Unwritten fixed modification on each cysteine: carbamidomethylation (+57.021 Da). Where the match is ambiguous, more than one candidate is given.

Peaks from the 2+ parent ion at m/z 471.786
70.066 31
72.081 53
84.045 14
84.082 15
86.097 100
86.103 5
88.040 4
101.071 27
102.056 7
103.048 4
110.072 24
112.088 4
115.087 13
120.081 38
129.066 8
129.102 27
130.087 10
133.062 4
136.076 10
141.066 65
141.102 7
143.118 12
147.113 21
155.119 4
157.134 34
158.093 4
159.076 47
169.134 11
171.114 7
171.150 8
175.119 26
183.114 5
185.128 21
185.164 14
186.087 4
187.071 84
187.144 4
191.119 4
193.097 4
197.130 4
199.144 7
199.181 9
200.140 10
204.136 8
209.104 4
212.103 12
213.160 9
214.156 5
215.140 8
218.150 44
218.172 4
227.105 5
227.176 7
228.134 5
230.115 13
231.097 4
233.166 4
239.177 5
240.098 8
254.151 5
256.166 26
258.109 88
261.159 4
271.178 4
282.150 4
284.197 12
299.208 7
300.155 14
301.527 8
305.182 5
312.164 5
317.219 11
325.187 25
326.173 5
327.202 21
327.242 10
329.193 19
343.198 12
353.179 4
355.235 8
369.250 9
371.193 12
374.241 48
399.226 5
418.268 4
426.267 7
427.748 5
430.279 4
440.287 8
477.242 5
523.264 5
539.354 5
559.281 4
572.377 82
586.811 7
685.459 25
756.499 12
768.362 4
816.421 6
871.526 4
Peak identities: 72.081 immonium V, 84.082 immonium K-NH3, 86.097 immonium L/I, 88.040 immonium D, 129.102 y(1)-H2O, 130.087 y(1)-NH3, 143.118 internal-VA-CO, 147.113 y(1), 157.134 internal-AL-CO, 159.076 a(2), 171.114 internal-VA, 171.150 internal-VV-CO, 185.128 internal-AL, 185.164 internal-LV-CO, 187.071 b(2), 199.144 internal-VV, 200.140 y(2)-H2O, 213.160 internal-LV, 218.150 y(2), 228.134 internal-GVA, 230.115 a(3), 240.098 b(3)-H2O, 256.166 internal-VVG, 258.109 b(3), 284.197 internal-ALV, 299.208 y(3)-H2O, 300.155 internal-DAL, 317.219 y(3), 327.202 internal-VGVA, 343.198 a(4), 353.179 b(4)-H2O, 355.235 internal-VVGV, 369.250 internal-LVVG, 371.193 b(4), 374.241 y(4), 399.226 internal-DALV, 572.377 y(6), 685.459 y(7), 756.499 y(8), 871.526 y(9)
Best match: ADALVVGVAK - moderate or ADAIVVGVAK - very low

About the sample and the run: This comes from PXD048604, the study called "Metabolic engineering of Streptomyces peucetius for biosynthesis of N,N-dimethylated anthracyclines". Species sampled: Streptomyces peucetius subsp. caesius. Protease for the digest: trypsin. Run on Q Exactive HF, fragmented with HCD.